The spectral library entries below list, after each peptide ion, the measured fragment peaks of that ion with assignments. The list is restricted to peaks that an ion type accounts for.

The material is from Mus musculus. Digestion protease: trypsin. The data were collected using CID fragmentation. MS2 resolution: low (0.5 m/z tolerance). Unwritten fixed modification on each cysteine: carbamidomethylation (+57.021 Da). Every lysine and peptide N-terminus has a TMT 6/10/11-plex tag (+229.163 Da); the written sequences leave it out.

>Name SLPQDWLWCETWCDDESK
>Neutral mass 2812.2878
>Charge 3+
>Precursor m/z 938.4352
│ No. │ MZ │ intensity │ assignment │
│ 1 │ 907.6 │ 100 │ b12-18^2 │
│ 2 │ 982.3 │ 42 │ y6 │
│ 3 │ 873.0 │ 32 │ y11^2 │
│ 4 │ 1069.4 │ 28 │ b7 │
│ 5 │ 823.5 │ 25 │ b11^2 │
│ 6 │ 376.3 │ 23 │ y1 │
│ 7 │ 1070.4 │ 22 │ b7 isotope │
│ 8 │ 983.4 │ 21 │ y6 isotope │
│ 9 │ 463.2 │ 20 │ y2 │
│ 10 │ 822.3 │ 18 │ y5 │
│ 11 │ 780.1 │ 17 │ y10^2 │
│ 12 │ 1255.5 │ 15 │ b8 │
│ 13 │ 929.4 │ 14 │ y12^2 │
│ 14 │ 1168.3 │ 12 │ y7 │
│ 15 │ 956.3 │ 12 │ b6 │
│ 16 │ 1176.3 │ 11 │ b16^2 │
│ 17 │ 628.4 │ 11 │ b8^2 │
│ 18 │ 996.7 │ 9 │ b13^2 │
│ 19 │ 770.4 │ 9 │ b5 │
│ 20 │ 430.2 │ 9 │ b2 │
│ 21 │ 635.5 │ 8 │ y8^2 │
│ 22 │ 707.2 │ 8 │ y4 │
│ 23 │ 1169.4 │ 8 │ y7 isotope │
│ 24 │ 592.3 │ 8 │ y3 │
│ 25 │ 584.7 │ 8 │ y7^2 │
│ 26 │ 804.2 │ 8 │ y5-18 │
│ 27 │ 1645.6 │ 7 │ b11 │
│ 28 │ 1646.5 │ 7 │ b11 isotope │
│ 29 │ 1545.4 │ 6 │ b10 isotope │
│ 30 │ 1544.5 │ 5 │ b10 │
│ 31 │ 464.3 │ 4 │ y2 isotope │
How sure: firm

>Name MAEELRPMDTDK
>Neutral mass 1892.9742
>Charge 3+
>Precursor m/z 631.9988
│ No. │ MZ │ intensity │ assignment │
│ 1 │ 602.8 │ 100 │ y8^2 │
│ 2 │ 651.8 │ 73 │ b9^2 │
│ 3 │ 690.3 │ 49 │ b4 │
│ 4 │ 759.8 │ 38 │ b11^2 │
│ 5 │ 592.2 │ 36 │ y3 │
│ 6 │ 480.3 │ 25 │ b6^2 │
│ 7 │ 376.2 │ 20 │ y1 │
│ 8 │ 667.3 │ 12 │ y9^2 │
│ 9 │ 767.3 │ 11 │ y11^2 │
│ 10 │ 561.1 │ 10 │ b3 │
│ 11 │ 468.2 │ 7 │ y6^2 │
│ 12 │ 593.3 │ 5 │ y3 isotope │
│ 13 │ 689.2 │ 4 │ y4-18 │
│ 14 │ 377.1 │ 4 │ y1 isotope │
│ 15 │ 491.2 │ 3 │ y2 │
│ 16 │ 432.2 │ 3 │ b2 │
│ 17 │ 473.2 │ 2 │ y2-18 │
│ 18 │ 361.1 │ 2 │ b1 │
│ 19 │ 562.0 │ 2 │ b3 isotope │
How sure: firm

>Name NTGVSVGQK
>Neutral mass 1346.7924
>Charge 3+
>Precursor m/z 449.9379
│ No. │ MZ │ intensity │ assignment │
│ 1 │ 385.3 │ 100 │ b6-18^2 │
│ 2 │ 422.9 │ 82 │ b7^2 │
│ 3 │ 561.2 │ 54 │ y3 │
│ 4 │ 394.4 │ 44 │ b6^2 │
│ 5 │ 376.3 │ 34 │ y1 │
│ 6 │ 504.3 │ 34 │ y2 │
│ 7 │ 281.3 │ 28 │ y3^2 │
│ 8 │ 444.0 │ 24 │ parent-18^3 │
│ 9 │ 787.3 │ 16 │ b6 │
│ 10 │ 374.4 │ 15 │ y5^2 │
│ 11 │ 330.8 │ 14 │ y4^2 │
│ 12 │ 486.8 │ 14 │ b8^2 │
│ 13 │ 688.3 │ 12 │ b5 │
│ 14 │ 601.2 │ 11 │ b4 │
│ 15 │ 562.2 │ 10 │ y3 isotope │
│ 16 │ 252.8 │ 10 │ y2^2 │
│ 17 │ 335.7 │ 8 │ b5-18^2 │
│ 18 │ 544.2 │ 7 │ y3-17 │
│ 19 │ 505.4 │ 5 │ y2 isotope │
│ 20 │ 377.3 │ 4 │ y1 isotope │
│ 21 │ 844.4 │ 4 │ b7 │
│ 22 │ 788.4 │ 3 │ b6 isotope │
│ 23 │ 413.8 │ 3 │ b7-18^2 │
│ 24 │ 602.1 │ 2 │ b4 isotope │
│ 25 │ 689.3 │ 2 │ b5 isotope │
│ 26 │ 845.4 │ 1 │ b7 isotope │
How sure: firm

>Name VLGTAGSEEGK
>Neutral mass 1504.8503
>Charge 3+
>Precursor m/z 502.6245
│ No. │ MZ │ intensity │ assignment │
│ 1 │ 537.3 │ 100 │ b9^2 │
│ 2 │ 433.3 │ 88 │ y2 │
│ 3 │ 472.7 │ 56 │ b8^2 │
│ 4 │ 481.4 │ 55 │ b3-18 │
│ 5 │ 463.8 │ 52 │ b8-18^2 │
│ 6 │ 562.2 │ 39 │ y3 │
│ 7 │ 376.3 │ 25 │ y1 │
│ 8 │ 528.2 │ 20 │ b9-18^2 │
│ 9 │ 565.6 │ 17 │ b10^2 │
│ 10 │ 359.2 │ 17 │ y1-17 │
│ 11 │ 408.3 │ 11 │ b7^2 │
│ 12 │ 377.2 │ 5 │ y1 isotope │
│ 13 │ 563.1 │ 5 │ y3 isotope │
How sure: firm